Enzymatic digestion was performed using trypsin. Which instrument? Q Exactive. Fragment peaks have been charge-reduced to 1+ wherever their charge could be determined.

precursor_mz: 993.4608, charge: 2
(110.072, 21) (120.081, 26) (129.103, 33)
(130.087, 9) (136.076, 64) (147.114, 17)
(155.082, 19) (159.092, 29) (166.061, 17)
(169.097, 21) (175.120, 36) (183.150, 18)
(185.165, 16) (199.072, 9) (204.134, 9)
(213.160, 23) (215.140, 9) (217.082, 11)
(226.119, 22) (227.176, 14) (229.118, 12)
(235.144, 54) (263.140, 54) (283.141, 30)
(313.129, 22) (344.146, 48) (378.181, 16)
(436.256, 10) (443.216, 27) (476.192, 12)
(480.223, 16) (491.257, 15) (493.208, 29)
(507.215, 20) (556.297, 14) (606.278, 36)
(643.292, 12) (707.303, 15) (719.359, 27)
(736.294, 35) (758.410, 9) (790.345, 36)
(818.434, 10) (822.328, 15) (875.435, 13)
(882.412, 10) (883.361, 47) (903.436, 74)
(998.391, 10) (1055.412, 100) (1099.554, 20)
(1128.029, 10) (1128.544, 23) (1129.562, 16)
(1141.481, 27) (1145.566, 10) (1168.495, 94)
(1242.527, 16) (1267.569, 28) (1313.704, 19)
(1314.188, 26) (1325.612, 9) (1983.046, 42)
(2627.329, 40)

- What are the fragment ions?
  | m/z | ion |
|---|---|
| 147.114 | y1 |
| 204.134 | y2 |
| 493.208 | y4 |
| 736.294 | y7 |
| 883.361 | y8 |
| 998.391 | y9 |
| 1055.412 | y10 |
| 1168.495 | y11 |
| 1267.569 | y12 |
| 263.140 | b2 |
| 491.257 | b4 |
| 606.278 | b5 |
| 719.359 | b6 |
| 818.434 | b7 |
| 129.103 | y1-H2O |
| 130.087 | y1-NH3 |
| 235.144 | a2 |
| 185.165 | internal VI-CO |
| 213.160 | internal VI |
| 229.118 | internal ID |
| 344.146 | internal IDD |
| 443.216 | internal VIDD |
| 120.081 | Imm-F |
| 136.076 | Imm-Y |

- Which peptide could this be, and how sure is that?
  * YVIDDLVIGDFGGEC[Carbamidomethyl]EGK, probability 99%

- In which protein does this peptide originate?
  adenylate cyclase (Tb08.6H23.130, Q57U57), residues 441 to 458 (not unique: other genes encoding it, 6).

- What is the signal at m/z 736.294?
  Peak at m/z 736.294, assigned y7: the last 7 residues (GGECEGK), charge 1+.